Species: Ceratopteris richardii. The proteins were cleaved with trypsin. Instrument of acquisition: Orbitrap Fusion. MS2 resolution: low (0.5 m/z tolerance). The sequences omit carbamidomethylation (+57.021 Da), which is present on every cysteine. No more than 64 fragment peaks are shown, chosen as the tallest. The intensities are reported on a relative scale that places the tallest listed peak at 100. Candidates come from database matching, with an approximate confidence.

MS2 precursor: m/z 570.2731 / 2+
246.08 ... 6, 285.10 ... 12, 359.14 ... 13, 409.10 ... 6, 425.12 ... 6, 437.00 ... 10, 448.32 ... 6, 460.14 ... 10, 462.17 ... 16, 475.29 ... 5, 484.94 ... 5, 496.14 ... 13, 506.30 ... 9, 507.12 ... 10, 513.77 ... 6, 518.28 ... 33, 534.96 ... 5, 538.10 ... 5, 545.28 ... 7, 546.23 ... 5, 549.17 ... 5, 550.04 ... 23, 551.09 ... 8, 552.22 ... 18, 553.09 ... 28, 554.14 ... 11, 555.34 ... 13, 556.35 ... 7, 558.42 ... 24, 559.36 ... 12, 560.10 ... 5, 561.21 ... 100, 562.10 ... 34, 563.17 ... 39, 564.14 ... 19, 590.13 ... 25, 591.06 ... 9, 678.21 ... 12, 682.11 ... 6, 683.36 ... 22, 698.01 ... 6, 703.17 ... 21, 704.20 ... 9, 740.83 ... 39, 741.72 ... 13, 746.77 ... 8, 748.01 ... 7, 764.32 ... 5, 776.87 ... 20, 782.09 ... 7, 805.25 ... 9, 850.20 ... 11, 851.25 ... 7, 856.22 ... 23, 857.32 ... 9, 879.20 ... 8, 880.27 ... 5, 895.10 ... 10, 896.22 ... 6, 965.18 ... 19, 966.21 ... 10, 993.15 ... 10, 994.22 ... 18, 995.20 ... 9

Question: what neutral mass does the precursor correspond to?
The m/z less the proton mass (1.00728), all multiplied by 2, is 1138.532 Da.

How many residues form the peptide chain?
It contains 9 residues.

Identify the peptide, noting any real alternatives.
{"SSDFIQWEK": 0.99}

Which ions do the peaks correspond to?
462.17 [y_3] | 590.13 [y_4] | 703.17 [y_5] | 850.20 [y_6] | 965.18 [y_7] | 437.00 [b_4] | 550.04 [b_5] | 678.21 [b_6] | 993.15 [b_8] | 409.10 [a_4] | 561.21 [precursor-H2O²⁺] | 551.09 [b_5 13C] | 591.06 [y_4 13C] | 704.20 [y_5 13C] | 851.25 [y_6 13C] | 966.21 [y_7 13C]